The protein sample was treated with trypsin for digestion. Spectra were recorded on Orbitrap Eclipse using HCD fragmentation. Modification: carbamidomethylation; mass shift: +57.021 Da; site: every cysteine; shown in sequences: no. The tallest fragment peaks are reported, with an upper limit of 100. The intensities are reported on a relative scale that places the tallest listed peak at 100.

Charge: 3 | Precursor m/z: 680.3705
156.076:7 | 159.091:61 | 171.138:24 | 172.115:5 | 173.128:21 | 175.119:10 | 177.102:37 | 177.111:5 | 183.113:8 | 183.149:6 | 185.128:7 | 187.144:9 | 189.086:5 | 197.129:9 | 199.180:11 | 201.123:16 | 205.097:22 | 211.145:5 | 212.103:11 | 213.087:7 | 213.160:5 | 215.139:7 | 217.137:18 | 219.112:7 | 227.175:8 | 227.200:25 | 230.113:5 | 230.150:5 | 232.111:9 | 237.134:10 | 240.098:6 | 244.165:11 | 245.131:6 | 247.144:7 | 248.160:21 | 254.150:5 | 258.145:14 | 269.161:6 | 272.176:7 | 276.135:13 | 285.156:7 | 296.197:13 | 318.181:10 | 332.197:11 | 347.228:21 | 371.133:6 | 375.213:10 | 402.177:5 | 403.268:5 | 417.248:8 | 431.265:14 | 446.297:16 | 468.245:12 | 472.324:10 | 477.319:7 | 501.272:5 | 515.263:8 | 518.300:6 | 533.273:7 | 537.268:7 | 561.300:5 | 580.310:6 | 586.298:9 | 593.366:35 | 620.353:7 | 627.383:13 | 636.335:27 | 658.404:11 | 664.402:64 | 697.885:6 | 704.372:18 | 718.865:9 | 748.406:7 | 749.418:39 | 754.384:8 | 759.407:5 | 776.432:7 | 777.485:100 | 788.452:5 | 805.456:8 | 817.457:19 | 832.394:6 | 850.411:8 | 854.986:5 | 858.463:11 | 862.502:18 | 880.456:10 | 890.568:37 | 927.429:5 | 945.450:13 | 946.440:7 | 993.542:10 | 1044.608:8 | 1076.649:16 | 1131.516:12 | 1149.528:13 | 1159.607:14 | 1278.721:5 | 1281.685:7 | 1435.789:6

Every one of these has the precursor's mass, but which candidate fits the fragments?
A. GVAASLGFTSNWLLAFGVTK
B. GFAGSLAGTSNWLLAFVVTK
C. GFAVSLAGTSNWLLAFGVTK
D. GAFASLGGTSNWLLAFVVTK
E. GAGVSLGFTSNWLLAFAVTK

B = GFAGSLAGTSNWLLAFVVTK. Count the b and y ions that match: 2 for A, 13 for B, 4 for C, 11 for D and 4 for E.

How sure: confident
Fragment annotation:
777.485  y7
664.402  y6
159.091  imm. W
890.568  y8
177.102  a2
593.366  y5
205.097  b2
248.160  y2
173.128  SL-CO internal
347.228  y3
446.297  y4
201.123  SL internal
1076.649  y9
258.145  GSL internal
431.265  LAFV internal
276.135  b3
1149.528  b12
1131.516  b12-H2O
199.180  LL-CO internal
332.197  LAF internal
212.103  AGT-H2O internal
318.181  AFV internal
586.298  b7-H2O
227.175  LL internal
515.263  b6-H2O
183.113  SL-H2O internal
417.248  AFVV internal
533.273  b6
219.112  FA internal
185.128  LA internal
215.139  y4-NH3(2+)
247.144  FV internal
1435.789  y13
189.086  TS internal
230.150  y2-H2O
230.113  AGT internal
402.177  b5-H2O